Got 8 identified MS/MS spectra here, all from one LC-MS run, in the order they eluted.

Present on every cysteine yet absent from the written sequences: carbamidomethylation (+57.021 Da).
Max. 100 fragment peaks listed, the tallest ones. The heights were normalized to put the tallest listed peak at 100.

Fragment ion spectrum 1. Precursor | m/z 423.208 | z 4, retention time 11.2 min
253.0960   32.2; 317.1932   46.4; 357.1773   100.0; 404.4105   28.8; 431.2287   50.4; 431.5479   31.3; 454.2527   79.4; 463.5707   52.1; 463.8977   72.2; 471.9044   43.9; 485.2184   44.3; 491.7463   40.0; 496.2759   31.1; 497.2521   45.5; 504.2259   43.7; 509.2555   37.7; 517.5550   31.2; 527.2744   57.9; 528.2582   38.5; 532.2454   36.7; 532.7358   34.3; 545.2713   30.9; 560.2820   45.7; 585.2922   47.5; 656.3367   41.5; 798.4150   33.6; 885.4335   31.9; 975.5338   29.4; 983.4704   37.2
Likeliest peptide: AETPTHAPSAAAMHAAR (near certain, 99%)
Mods: none | Share of listed intensity explained: 37% | Source protein: Chemotaxis protein methyltransferase CheR (MXAN_6948, Q1CX10)
Marked peaks: y3 317.1932, y4 454.2527, y5 585.2922, y6 656.3367, y8 798.4150, y9 885.4335, y10^2 491.7463, y11^2 527.2744, y14^3 463.5707, y15^3 497.2521

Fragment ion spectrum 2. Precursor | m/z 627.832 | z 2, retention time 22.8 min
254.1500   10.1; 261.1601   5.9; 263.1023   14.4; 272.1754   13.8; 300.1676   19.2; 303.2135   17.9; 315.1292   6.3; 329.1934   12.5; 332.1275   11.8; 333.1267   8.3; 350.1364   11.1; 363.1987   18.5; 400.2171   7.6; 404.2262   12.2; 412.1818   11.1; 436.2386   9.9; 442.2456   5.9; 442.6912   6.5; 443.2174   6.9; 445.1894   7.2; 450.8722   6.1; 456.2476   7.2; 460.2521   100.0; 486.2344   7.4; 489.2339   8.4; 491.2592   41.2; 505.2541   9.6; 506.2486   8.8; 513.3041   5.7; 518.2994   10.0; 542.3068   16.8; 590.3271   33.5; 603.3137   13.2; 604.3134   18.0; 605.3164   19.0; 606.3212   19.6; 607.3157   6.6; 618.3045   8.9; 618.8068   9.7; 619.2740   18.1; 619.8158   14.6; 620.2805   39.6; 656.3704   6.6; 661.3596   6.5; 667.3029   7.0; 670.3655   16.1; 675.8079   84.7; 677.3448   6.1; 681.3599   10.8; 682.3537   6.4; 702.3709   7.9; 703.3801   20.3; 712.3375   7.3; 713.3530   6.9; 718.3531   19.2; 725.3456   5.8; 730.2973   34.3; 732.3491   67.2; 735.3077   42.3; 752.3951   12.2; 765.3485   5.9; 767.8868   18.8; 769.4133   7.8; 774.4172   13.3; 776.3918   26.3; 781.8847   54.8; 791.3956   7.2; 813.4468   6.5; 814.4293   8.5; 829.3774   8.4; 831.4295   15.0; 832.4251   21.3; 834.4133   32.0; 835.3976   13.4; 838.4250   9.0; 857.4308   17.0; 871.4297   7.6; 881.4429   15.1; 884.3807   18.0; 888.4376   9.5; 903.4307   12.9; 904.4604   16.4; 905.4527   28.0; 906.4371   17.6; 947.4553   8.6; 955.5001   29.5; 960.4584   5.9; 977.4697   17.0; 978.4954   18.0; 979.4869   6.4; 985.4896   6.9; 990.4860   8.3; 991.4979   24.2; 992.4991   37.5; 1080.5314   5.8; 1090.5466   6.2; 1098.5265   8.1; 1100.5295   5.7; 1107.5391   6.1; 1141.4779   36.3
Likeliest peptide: LWADVQGGVPGR (very likely, 90%)
Mods: none | Share of listed intensity explained: 9% | Source protein: Lipoprotein (MXAN_1561, Q1DC10)
Marked peaks: y3 329.1934, y6 542.3068, y7 670.3655, y10 955.5001, b2 300.1676, b4 486.2344, b6 713.3530, b11 1080.5314, y8-NH3 752.3951, a2 272.1754

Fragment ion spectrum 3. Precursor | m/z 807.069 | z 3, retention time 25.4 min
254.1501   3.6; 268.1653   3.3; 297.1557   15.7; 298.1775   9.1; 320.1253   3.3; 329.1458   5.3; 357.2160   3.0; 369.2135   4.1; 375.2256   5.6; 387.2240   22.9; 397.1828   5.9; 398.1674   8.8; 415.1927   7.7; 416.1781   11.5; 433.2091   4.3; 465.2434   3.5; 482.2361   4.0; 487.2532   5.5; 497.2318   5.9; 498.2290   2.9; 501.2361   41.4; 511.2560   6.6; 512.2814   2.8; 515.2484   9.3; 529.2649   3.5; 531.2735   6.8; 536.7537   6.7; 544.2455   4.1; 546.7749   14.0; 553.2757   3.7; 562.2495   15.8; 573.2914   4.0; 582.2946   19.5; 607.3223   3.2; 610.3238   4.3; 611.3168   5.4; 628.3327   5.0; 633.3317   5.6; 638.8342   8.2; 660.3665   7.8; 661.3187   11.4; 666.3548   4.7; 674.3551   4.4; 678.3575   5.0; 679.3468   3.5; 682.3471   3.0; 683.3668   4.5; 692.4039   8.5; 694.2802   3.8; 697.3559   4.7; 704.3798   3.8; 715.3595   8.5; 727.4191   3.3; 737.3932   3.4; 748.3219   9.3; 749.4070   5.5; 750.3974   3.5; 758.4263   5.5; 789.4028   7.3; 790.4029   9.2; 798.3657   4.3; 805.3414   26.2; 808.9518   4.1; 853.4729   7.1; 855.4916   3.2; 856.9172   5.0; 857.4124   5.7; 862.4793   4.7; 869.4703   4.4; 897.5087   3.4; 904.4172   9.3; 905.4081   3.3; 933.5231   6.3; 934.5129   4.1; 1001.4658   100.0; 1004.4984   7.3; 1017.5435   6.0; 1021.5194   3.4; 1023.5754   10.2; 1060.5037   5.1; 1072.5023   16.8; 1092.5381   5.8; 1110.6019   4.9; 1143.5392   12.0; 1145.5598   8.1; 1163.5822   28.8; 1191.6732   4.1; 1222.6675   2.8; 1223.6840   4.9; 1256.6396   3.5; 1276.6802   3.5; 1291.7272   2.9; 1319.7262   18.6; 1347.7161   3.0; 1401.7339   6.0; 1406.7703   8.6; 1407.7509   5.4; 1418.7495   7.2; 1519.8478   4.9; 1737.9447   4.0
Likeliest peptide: GQGTAPVAGPGGAAALAAPVGGCPAGMR (very likely, 90%)
Mods: only the fixed ones | Share of listed intensity explained: 43% | Source protein: Protein kinase domain protein (MXAN_2077, Q1DAL7)
Marked peaks: y5 531.2735, y7 748.3219, y8 805.3414, y9 904.4172, y10 1001.4658, y10^2 501.2361, y11 1072.5023, y11^2 536.7537, y12 1143.5392, y13 1256.6396, b5 415.1927, b7 611.3168, b8 682.3471, b13 1021.5194, b14 1092.5381, b15 1163.5822, b16 1276.6802, b17 1347.7161, b18 1418.7495, b5-H2O 397.1828, b5-NH3 398.1674, b13-NH3 1004.4984, b15-H2O 1145.5598, b18-NH3 1401.7339, int. PVG 254.1501, int. APV 268.1653, int. TAPV 369.2135

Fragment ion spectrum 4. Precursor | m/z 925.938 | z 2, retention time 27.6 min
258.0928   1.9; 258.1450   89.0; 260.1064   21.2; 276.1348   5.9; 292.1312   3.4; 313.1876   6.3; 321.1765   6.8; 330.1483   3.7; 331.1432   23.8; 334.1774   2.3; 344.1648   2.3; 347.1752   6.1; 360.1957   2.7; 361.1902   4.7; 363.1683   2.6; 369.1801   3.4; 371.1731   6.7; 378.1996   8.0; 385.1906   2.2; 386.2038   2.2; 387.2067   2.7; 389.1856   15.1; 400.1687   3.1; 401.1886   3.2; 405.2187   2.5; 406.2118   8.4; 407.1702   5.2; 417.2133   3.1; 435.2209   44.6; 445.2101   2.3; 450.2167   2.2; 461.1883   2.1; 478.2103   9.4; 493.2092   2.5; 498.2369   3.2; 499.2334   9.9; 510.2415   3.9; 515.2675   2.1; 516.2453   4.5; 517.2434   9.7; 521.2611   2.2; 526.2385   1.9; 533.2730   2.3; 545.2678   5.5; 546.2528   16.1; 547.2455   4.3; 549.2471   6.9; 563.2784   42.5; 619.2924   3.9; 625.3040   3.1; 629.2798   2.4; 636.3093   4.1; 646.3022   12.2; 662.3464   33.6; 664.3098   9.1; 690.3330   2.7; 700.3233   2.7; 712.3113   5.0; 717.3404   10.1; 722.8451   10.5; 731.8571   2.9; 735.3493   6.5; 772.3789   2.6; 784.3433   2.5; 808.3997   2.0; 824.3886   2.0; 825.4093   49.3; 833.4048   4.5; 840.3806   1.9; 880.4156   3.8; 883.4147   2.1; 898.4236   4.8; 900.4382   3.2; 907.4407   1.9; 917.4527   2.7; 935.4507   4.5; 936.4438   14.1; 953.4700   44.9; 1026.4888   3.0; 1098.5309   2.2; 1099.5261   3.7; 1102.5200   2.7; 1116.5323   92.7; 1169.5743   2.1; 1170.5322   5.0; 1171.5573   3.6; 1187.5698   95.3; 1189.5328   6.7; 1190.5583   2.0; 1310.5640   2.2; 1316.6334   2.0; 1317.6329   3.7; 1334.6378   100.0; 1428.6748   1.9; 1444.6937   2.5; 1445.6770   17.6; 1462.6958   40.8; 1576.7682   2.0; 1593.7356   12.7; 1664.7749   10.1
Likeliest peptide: SVAMQFAYQYVQGGSSK (near certain, 99%)
Mods: none | Share of listed intensity explained: 83% | Source protein: AAA+ ATPase domain-containing protein (MXAN_4873, Q1D2U3)
Marked peaks: y3 321.1765, y4 378.1996, y5 435.2209, y6 563.2784, y7 662.3464, y8 825.4093, y9 953.4700, y10 1116.5323, y11 1187.5698, y12 1334.6378, y13 1462.6958, y13^2 731.8571, y14 1593.7356, y15 1664.7749, b3 258.1450, b4 389.1856, b5 517.2434, b6 664.3098, b7 735.3493, b10 1189.5328, y5-H2O 417.2133, y6-H2O 545.2678, y6-NH3 546.2528, y9-H2O 935.4507, y9-NH3 936.4438, y10-H2O 1098.5309, y11-NH3 1170.5322, y12-H2O 1316.6334, y13-H2O 1444.6937, y13-NH3 1445.6770, y13-H2O^2 722.8451, b4-H2O 371.1731, b5-H2O 499.2334, b6-H2O 646.3022, b7-H2O 717.3404, a4 361.1902, int. MQ 260.1064, int. QF 276.1348, int. YQ 292.1312, int. AMQ 331.1432, int. AYQ 363.1683, int. AMQF 478.2103

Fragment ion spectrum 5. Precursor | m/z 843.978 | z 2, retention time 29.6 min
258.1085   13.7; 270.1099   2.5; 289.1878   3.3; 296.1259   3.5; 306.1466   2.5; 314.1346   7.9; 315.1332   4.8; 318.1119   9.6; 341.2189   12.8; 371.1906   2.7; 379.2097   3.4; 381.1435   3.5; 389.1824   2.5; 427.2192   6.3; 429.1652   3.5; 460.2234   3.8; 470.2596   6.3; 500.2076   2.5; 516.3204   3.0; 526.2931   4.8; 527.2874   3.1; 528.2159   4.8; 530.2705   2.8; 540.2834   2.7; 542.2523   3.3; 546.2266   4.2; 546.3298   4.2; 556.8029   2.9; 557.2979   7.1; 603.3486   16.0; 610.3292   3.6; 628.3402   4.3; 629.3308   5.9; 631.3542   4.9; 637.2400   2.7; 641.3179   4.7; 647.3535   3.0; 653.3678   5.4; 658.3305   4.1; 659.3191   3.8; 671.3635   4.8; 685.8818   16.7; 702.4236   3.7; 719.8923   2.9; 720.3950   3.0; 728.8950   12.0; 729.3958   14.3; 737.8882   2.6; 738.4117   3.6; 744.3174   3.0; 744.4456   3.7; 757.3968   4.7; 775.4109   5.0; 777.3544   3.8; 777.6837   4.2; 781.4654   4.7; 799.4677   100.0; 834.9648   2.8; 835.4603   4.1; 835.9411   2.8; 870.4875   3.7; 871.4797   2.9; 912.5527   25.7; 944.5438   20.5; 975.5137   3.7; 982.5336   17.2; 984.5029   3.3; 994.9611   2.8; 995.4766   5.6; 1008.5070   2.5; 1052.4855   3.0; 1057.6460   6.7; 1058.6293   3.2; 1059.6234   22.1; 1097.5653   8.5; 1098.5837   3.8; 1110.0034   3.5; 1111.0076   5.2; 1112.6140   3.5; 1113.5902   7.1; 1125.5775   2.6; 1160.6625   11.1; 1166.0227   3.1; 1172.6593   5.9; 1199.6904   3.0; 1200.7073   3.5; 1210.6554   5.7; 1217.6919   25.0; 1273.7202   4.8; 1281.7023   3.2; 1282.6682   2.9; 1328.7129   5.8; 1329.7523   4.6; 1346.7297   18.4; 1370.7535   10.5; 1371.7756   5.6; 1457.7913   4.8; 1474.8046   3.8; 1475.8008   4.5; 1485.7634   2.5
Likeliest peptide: VLQEGTFLPVGGTQLK (near certain, 99%)
Mods: none | Share of listed intensity explained: 53% | Source protein: Sigma-54 dependent transcriptional regulator, Fis family (MXAN_3381, Q1D6Z5)
Marked peaks: y5 546.3298, y6 603.3486, y7 702.4236, y8 799.4677, y9 912.5527, y10 1059.6234, y11 1160.6625, y12 1217.6919, y13 1346.7297, y14 1474.8046, y14^2 737.8882, b3 341.2189, b4 470.2596, b5 527.2874, b6 628.3402, b7 775.4109, y8-H2O 781.4654, y12-H2O 1199.6904, y13-H2O 1328.7129, y14-NH3 1457.7913, y14-H2O^2 728.8950, y14-NH3^2 729.3958, b6-H2O 610.3292, b7-H2O 757.3968, b8-H2O 870.4875, b13-H2O 1281.7023, b13-NH3 1282.6682, prec-H2O^2 834.9648, prec-NH3^2 835.4603, int. QE 258.1085, int. GTF 306.1466, int. QEG 315.1332, int. LQE 371.1906, int. PVGGTQ 540.2834, y14 iso1 1475.8008

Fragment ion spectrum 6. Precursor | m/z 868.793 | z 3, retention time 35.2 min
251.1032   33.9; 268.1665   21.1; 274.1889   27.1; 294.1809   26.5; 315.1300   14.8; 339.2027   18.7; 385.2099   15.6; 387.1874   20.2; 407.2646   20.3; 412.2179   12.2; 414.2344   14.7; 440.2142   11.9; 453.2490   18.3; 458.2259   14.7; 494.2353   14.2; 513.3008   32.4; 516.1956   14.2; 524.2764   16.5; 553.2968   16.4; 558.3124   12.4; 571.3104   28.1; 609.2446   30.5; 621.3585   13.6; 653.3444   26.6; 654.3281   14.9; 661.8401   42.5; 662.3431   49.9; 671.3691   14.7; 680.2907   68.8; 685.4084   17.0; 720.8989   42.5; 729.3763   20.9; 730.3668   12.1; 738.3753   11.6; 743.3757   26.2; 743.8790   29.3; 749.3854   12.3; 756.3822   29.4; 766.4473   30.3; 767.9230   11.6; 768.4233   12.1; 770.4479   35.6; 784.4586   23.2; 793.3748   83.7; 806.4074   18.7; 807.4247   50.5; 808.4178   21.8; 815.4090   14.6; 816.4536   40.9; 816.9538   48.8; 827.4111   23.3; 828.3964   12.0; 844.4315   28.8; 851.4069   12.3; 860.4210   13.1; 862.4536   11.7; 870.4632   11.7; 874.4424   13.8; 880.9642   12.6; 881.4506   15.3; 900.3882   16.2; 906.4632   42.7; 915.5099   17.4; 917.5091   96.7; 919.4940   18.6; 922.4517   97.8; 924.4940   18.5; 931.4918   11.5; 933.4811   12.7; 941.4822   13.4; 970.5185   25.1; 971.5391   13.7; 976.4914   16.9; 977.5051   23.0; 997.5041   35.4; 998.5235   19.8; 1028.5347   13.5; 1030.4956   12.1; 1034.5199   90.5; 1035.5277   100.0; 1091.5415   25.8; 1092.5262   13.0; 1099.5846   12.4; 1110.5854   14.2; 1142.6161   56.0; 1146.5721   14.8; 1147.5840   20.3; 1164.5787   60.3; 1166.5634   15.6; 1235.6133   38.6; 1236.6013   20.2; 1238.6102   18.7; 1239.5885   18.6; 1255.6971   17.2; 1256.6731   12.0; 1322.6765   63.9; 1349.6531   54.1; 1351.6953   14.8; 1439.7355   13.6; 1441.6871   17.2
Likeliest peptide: ASVEALKAFPQINAEIDGEDVIFK (near certain, 99%)
Mods: none | Share of listed intensity explained: 35% | Source protein: Dihydrolipoyllysine-residue succinyltransferase component of 2-oxoglutarate dehydrogenase complex (sucB, Q1CZK2)
Marked peaks: y2 294.1809, y3 407.2646, y5 621.3585, y7 807.4247, y8 922.4517, y9 1035.5277, y10 1164.5787, y11 1235.6133, y12 1349.6531, y15^2 844.4315, b4 387.1874, b5 458.2259, b6 571.3104, b8 770.4479, b9 917.5091, b11 1142.6161, b12 1255.6971, b14^2 720.8989, y10-H2O 1146.5721, b5-H2O 440.2142, b6-H2O 553.2968, b22-NH3^2 1147.5840, int. NAE 315.1300, int. PQI 339.2027, int. PQIN 453.2490
Probable co-eluting peptide: AITQVGTISANGDETIGAIIADAM[Oxidation]EK [z=3] - b4 414.2344, b5 513.3008, b7 671.3691, y6 680.2907, b8 784.4586, y7 793.3748, y8 906.4632, y10 1034.5199

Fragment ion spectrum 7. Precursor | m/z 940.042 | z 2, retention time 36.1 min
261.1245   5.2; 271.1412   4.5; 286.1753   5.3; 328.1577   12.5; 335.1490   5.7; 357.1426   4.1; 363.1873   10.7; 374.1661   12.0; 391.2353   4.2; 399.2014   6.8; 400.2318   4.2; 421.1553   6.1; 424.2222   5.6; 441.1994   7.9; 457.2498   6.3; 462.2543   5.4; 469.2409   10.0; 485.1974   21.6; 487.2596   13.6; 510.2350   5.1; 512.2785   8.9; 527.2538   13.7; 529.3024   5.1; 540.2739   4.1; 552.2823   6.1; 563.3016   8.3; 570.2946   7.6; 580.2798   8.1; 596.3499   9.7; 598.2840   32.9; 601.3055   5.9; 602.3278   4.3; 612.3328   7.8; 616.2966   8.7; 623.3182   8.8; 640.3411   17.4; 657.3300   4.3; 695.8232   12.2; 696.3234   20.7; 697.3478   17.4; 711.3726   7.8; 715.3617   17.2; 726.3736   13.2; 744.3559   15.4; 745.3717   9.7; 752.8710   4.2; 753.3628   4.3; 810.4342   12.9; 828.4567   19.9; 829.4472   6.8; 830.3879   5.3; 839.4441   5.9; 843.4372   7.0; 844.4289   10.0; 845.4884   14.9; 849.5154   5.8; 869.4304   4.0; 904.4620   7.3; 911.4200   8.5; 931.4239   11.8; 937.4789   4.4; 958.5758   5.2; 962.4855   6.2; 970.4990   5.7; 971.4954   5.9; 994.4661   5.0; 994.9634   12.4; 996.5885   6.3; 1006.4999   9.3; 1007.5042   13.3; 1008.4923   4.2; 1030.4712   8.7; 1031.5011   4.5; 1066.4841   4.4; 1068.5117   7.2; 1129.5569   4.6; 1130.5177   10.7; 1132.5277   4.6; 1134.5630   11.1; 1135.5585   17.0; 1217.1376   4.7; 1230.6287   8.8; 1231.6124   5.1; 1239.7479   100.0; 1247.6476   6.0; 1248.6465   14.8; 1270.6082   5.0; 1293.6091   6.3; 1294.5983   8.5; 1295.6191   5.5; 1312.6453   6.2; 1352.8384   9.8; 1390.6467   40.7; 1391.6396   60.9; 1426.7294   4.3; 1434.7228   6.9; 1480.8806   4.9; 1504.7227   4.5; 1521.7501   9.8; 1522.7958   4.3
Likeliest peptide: AQAQQIPLAIGGAGVLFPK (very likely, 90%)
Mods: none | Share of listed intensity explained: 21% | Source protein: PH domain-containing protein (MXAN_6930, Q1CX30)
Marked peaks: y3 391.2353, y9 845.4884, y10 958.5758, y13 1239.7479, y14 1352.8384, y15 1480.8806, b3 271.1412, b4 399.2014, b5 527.2538, b6 640.3411, y9-NH3 828.4567, b5-NH3 510.2350, b6-NH3 623.3182
Probable co-eluting peptide: TGGATVEVIPSDGQLPYCMLYTVSEK [z=3] - y3 363.1873, y4 462.2543, y5 563.3016, b7 616.2966, b8 715.3617, y6 726.3736, y8 970.4990, y9 1130.5177, b14 1312.6453, y11 1390.6467

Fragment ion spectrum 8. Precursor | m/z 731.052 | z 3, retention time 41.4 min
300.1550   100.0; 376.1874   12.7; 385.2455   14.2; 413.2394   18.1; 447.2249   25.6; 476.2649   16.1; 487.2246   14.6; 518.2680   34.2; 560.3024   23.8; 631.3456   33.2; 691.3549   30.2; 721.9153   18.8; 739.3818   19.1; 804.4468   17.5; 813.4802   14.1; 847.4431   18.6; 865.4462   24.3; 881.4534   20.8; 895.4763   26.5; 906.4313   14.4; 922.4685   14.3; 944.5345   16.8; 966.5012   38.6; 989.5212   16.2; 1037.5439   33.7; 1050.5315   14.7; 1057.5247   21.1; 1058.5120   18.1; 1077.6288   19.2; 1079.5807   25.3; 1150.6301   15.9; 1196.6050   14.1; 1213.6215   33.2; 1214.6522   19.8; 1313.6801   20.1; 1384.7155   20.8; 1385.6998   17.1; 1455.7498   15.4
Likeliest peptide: IADLFASFLGVEDRPIQAASA (very likely, 90%)
Mods: none | Share of listed intensity explained: 43% | Source protein: UDP-N-acetylglucosamine 2-epimerase (MXAN_1101, Q1DDB2)
Marked peaks: y5 447.2249, y10 1057.5247, y12 1213.6215, b3 300.1550, b4 413.2394, b5 560.3024, b6 631.3456, b8 865.4462, y12-NH3 1196.6050, y14-H2O 1455.7498, y17-NH3^2 881.4534, b8-H2O 847.4431, a4 385.2455, int. DLF 376.1874

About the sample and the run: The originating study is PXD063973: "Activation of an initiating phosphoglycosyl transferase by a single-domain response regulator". The sample was taken from Myxococcus xanthus DK 1622. Recorded for this sample: strain: DK1622 background; material: cells. Enzyme used for proteolysis: trypsin. Recorded with HCD fragmentation (instrument: Orbitrap Exploris 480).